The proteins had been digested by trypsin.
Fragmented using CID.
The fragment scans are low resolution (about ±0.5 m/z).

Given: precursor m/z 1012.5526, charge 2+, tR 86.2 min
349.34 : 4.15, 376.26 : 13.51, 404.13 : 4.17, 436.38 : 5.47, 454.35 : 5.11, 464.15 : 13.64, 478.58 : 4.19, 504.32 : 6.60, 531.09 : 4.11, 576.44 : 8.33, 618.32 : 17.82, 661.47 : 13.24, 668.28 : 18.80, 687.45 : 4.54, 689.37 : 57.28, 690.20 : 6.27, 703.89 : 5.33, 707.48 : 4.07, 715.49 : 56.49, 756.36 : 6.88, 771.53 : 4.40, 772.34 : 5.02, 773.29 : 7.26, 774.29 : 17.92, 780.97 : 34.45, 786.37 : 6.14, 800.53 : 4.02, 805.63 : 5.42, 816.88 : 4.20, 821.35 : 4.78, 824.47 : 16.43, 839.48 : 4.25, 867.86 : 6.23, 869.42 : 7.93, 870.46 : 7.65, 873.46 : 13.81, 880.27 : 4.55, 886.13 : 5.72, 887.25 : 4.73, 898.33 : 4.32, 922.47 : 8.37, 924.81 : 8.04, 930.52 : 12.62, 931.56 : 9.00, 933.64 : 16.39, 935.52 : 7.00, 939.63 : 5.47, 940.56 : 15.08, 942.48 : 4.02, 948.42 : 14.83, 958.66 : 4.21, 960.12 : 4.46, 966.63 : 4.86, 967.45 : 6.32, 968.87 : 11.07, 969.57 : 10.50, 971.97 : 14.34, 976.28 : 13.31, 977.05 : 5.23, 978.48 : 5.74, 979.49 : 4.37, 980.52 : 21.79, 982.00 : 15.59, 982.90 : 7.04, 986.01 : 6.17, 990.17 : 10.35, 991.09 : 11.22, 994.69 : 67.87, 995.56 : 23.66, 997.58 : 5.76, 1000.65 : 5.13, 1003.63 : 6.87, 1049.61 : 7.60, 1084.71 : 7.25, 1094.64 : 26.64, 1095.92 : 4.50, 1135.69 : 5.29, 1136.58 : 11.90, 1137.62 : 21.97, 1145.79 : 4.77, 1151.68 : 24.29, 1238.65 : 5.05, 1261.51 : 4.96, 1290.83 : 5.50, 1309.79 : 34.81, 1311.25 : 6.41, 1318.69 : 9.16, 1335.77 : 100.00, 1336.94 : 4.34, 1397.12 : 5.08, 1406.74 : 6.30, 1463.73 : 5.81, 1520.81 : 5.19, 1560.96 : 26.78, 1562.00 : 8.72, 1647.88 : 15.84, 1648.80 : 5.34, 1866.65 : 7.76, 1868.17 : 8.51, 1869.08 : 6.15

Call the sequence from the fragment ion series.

The precursor ion at m/z 1012.5526 carries charge 2+, so its neutral mass is 2023.091 Da.

The y series goes from the C-terminus, and its starting value is water plus a proton (19.018):
y1 376.26: +357.24 = K(+229.16)
y2 504.32: +128.06 = Q
y4 715.49: +211.17 = possibly N + P (order not shown)
y6 940.56: +225.07 = possibly P + Q (order not shown)
y7 997.58: +57.02 = G
y8 1094.64: +97.06 = P
y9 1151.68: +57.04 = G
y10 1238.65: +86.97 = S
y11 1335.77: +97.12 = P
y? 1463.73: +127.96 = possibly Q, or A + G (order not shown)
y? 1560.96: +97.23 = P
y? 1647.88: +86.92 = S
From the end of the y ladder to the whole peptide (MH+): 376.22 = F with the terminal +229.16

b ladder, read from the N-terminal end, beginning with a proton (1.007):
b2 464.15: +463.14 = possibly A + Y, or F + S, or H + P, or M(+15.99) + S, after taking off the terminal +229.16 (order not shown)
b? 689.37: +225.22 = possibly P + Q (order not shown)
b? 786.37: +97.00 = P
b? 873.46: +87.09 = S
b? 930.52: +57.06 = G
b? 1084.71: +154.19 = possibly G + P (order not shown)
b? 1309.79: +225.08 = possibly P + Q (order not shown)
b? 1520.81: +211.02 = possibly N + P (order not shown)
b? 1648.80: +127.99 = Q
MH+ less water exceeds the last b ion by 357.29, corresponding to K(+229.16)

From these steps alone: (+229.16)-FSP[127.96 Da]PSGPG[225.08 Da][211.02 Da]QK(+229.16).

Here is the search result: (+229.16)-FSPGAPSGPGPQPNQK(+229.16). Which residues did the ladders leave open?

GA accounts for the 127.96 gap (calc. 128.059).
PQ accounts for the 225.08 gap (calc. 225.111).
PN accounts for the 211.02 gap (calc. 211.096).
The whole peptide comes to 2023.089 Da, against 2023.091 measured.

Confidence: very high, 99%
Labelled peaks:
| m/z | ion |
|---|---|
| 349.34 | a1 |
| 376.26 | y1 |
| 436.38 | a2 |
| 464.15 | b2 |
| 504.32 | y2 |
| 576.44 | y9^2 |
| 618.32 | b4 or y3 |
| 661.47 | a5 |
| 668.28 | y11^2 |
| 689.37 | b5 |
| 690.20 | b5 iso1 |
| 703.89 | y12^2 |
| 715.49 | y4 |
| 780.97 | y14^2 |
| 786.37 | b6 |
| 824.47 | y15^2 |
| 873.46 | b7 |
| 922.47 | y6-H2O |
| 930.52 | b8 |
| 931.56 | b8 iso1 |
| 940.56 | y6 |
| 980.52 | y7-NH3 |
| 997.58 | y7 |
| 1003.63 | p-H2O^2 |
| 1084.71 | b10 |
| 1094.64 | y8 |
| 1151.68 | y9 |
| 1238.65 | y10 |
| 1309.79 | b12 |
| 1318.69 | y11-NH3 |
| 1335.77 | y11 |
| 1336.94 | y11 iso1 |
| 1463.73 | y13 |
| 1520.81 | b14 |
| 1560.96 | y14 |
| 1562.00 | y14 iso1 |
| 1647.88 | y15 |
| 1648.80 | b15 |